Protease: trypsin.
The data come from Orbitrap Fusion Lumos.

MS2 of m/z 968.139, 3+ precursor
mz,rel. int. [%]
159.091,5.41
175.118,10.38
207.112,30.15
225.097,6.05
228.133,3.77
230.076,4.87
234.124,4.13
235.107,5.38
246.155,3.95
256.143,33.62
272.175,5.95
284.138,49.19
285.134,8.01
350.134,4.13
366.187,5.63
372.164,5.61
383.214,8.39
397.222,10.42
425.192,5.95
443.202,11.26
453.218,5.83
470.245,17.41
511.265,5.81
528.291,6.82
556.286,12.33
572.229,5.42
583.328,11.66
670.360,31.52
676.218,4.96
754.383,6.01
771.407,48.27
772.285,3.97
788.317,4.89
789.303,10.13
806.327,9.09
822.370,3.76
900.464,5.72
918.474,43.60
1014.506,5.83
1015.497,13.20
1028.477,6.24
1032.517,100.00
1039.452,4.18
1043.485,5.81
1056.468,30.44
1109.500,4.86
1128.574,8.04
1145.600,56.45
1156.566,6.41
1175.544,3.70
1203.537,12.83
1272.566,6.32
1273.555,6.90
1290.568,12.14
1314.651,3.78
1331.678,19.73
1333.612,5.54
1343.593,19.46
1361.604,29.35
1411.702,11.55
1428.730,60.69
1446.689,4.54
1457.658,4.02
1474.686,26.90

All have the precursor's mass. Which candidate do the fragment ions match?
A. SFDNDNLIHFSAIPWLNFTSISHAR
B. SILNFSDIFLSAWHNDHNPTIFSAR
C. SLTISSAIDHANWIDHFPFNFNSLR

Which one? A, SFDNDNLIHFSAIPWLNFTSISHAR.

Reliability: very high
Peak assignments: 175.12 -> y1, 246.16 -> y2, 383.21 -> y3, 470.25 -> y4, 583.33 -> y5, 670.36 -> y6, 771.41 -> y7, 918.47 -> y8, 1032.52 -> y9, 1145.60 -> y10, 1331.68 -> y11, 1428.73 -> y12, 235.11 -> b2, 350.13 -> b3, 806.33 -> b7, 1056.47 -> b9, 1203.54 -> b10, 1290.57 -> b11, 1361.60 -> b12, 1474.69 -> b13, 366.19 -> y3-NH3, 453.22 -> y4-NH3, 754.38 -> y7-NH3, 900.46 -> y8-H2O, 1014.51 -> y9-H2O, 1015.50 -> y9-NH3, 1128.57 -> y10-NH3, 1314.65 -> y11-NH3, 1411.70 -> y12-NH3, 676.22 -> b6-NH3, 788.32 -> b7-H2O, 789.30 -> b7-NH3, 1039.45 -> b9-NH3, 1272.57 -> b11-H2O, 1343.59 -> b12-H2O, 1457.66 -> b13-NH3, 207.11 -> a2, 1028.48 -> a9, 1175.54 -> a10, 1333.61 -> a12, 1446.69 -> a13, 225.10 -> internal SH, 228.13 -> internal NL, 230.08 -> internal DN, 256.14 -> internal PW-CO, 284.14 -> internal PW, 285.13 -> internal HF, 372.16 -> internal HFS, 397.22 -> internal IPW, 443.20 -> internal HFSA, 511.27 -> internal PWLN, 159.09 -> imm W